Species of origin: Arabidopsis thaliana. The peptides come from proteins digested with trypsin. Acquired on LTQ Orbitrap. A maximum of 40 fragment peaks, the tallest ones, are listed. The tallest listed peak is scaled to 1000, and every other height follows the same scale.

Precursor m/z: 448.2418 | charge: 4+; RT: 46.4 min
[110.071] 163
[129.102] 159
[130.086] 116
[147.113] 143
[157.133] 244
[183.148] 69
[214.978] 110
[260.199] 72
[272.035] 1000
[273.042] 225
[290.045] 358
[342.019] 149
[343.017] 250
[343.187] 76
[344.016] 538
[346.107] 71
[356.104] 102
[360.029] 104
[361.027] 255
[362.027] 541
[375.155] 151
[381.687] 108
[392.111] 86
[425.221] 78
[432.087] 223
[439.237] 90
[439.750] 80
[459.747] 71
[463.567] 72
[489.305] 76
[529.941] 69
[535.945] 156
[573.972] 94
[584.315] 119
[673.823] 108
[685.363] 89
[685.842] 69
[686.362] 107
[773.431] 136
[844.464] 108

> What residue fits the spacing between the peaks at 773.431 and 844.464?
Gap of 71.033 observed, consistent with residue mass 71.037 for alanine (A).

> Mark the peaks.
- y1 +K, 147.11
- y2 +L, 260.20
- y5 +SAA, 489.31
- y7 +FH, 773.43
- y8 +A, 844.46
- y15(3+), 535.95
- b5, 584.32
- b13(3+), 463.57
- y1-H2O, 129.10
- y1-NH3, 130.09
- b13-H2O(2+), 685.84
- a2, 157.13
- immonium H, 110.07

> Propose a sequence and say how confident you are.
ALNREPAGHAFHSAALK - almost certain, 99%

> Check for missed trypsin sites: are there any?
1, namely after R4.

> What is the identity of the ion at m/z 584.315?
Identity of m/z 584.315: b5 - the first 5 residues (ALNRE), charge 1+.